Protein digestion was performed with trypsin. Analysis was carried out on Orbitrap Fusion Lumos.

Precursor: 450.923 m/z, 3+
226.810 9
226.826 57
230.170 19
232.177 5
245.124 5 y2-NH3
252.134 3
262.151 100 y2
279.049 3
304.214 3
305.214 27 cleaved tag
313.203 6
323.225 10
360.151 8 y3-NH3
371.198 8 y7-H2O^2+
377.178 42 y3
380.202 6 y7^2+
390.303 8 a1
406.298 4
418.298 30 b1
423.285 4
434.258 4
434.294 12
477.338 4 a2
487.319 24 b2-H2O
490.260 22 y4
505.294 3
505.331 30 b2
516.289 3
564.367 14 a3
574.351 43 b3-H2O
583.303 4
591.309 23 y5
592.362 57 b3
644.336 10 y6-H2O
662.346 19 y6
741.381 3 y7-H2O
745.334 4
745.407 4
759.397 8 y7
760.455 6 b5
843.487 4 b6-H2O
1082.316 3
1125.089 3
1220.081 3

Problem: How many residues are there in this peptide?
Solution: Residue count: 10.

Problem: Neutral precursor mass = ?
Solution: Neutral mass: 1349.747 Da; formula: (m/z − 1.00728) × 3.

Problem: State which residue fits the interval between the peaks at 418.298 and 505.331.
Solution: The interval measures 87.033 and matches serine (S), residue mass 87.032.

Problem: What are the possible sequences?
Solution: [TMTpro]-LSSPATLN[Deamidated]SR
Confidence: secure

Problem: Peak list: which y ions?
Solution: y2, y3, y4, y5, y6 and y7.